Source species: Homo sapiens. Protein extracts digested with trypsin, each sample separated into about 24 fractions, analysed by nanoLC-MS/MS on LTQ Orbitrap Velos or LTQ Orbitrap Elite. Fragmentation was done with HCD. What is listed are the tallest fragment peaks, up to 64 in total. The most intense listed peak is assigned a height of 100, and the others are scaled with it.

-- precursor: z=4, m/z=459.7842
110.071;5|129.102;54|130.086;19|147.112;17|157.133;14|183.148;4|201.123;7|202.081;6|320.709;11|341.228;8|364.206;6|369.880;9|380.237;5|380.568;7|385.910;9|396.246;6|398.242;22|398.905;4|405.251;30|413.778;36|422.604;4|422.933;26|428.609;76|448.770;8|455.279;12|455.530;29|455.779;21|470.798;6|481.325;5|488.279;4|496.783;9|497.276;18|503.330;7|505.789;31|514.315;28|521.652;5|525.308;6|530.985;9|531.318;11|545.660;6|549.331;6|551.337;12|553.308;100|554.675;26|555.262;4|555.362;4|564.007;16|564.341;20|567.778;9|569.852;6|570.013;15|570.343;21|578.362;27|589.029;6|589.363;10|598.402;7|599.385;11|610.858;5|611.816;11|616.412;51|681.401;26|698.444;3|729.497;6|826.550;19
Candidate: AIRPDKKSNPIIRTVK, 99%
Modifications: none | Molecular formula: C81H146N26O22 | Mass error: -1.5 ppm | Explained intensity: 79% | Cleavages seen: 13 of 15 | Protein's organism: Homo sapiens | Precursor neutral mass: 1835.108 Da | Order not fixed by the main ion series: P4-D5, R13-T14
Annotation:
110.071;5 unknown|129.102;54 y1-H2O|130.086;19 y1-NH3|147.112;17 y1|157.133;14 a2|183.148;4 unknown|201.123;7 TV internal|202.081;6 SN internal|320.709;11 unknown|341.228;8 b3|364.206;6 unknown|369.880;9 b10³⁺|380.237;5 unknown|380.568;7 unknown|385.910;9 y10³⁺|396.246;6 b7-H2O²⁺|398.242;22 unknown|398.905;4 unknown|405.251;30 b7²⁺|413.778;36 y7²⁺|422.604;4 unknown|422.933;26 unknown|428.609;76 y11³⁺|448.770;8 b8²⁺|455.279;12 precursor-H2O⁴⁺|455.530;29 precursor-NH3⁴⁺|455.779;21 precursor-NH3⁴⁺ iso1|470.798;6 y8²⁺|481.325;5 unknown|488.279;4 unknown|496.783;9 b9-H2O²⁺|497.276;18 b9-NH3²⁺|503.330;7 y4|505.789;31 b9²⁺|514.315;28 y9²⁺|521.652;5 unknown|525.308;6 unknown|530.985;9 b14³⁺|531.318;11 b14³⁺ iso1|545.660;6 unknown|549.331;6 unknown|551.337;12 y14³⁺|553.308;100 b5|554.675;26 unknown|555.262;4 unknown|555.362;4 unknown|564.007;16 b15³⁺|564.341;20 b15³⁺ iso1|567.778;9 unknown|569.852;6 y10-NH3²⁺|570.013;15 unknown|570.343;21 unknown|578.362;27 y10²⁺|589.029;6 y15³⁺|589.363;10 y15³⁺ iso1|598.402;7 y5-H2O|599.385;11 y5-NH3|610.858;5 b11²⁺|611.816;11 unknown|616.412;51 y5|681.401;26 b6|698.444;3 unknown|729.497;6 y6|826.550;19 y7